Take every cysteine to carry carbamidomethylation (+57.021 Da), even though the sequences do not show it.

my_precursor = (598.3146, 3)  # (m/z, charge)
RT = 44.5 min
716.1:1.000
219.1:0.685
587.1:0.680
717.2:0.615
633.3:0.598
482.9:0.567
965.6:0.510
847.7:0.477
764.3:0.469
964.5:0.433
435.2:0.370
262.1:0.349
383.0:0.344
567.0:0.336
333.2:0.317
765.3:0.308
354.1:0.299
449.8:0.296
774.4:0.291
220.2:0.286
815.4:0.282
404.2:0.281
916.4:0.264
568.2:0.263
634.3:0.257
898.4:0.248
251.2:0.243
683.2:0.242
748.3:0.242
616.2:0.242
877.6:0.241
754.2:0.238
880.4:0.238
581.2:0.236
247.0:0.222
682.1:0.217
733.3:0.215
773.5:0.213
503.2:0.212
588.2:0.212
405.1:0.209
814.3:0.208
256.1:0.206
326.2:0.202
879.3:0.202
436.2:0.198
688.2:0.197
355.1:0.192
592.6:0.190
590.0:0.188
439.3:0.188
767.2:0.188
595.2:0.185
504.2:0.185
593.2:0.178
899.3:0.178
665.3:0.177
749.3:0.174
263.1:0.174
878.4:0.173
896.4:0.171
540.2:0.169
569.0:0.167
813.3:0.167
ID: REEGDEISLMK[+70.0419]FIR
Estimated confidence: high
PTMs: butyrylation on K11 | Elemental formula: C78H129N21O25S | Theoretical neutral mass: 1791.9189 Da | Mass error: +1.7 ppm | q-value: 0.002 | Taxon: Bacillus subtilis | Observed mass: 1791.922 Da
Labelled peaks: {"y3": 435.2, "y6^2": 439.3, "y7^2": 482.9, "b10^2": 581.2, "b5": 587.1, "b5 13C": 588.2, "y4": 633.3, "y4 13C": 634.3, "a6": 688.2, "b6": 716.1, "y12^2": 754.2, "y5": 764.3, "y6": 877.6, "y6 13C": 878.4, "b8": 916.4, "y7": 964.5}

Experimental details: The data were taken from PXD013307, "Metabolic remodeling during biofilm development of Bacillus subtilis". The sample under study is from Bacillus subtilis subsp. subtilis NCIB 3610 = ATCC 6051 = DSM 10. The sample was digested using trypsin. How were the ions fragmented? By HCD. Fragment masses are of low resolution, good to about 0.5 m/z.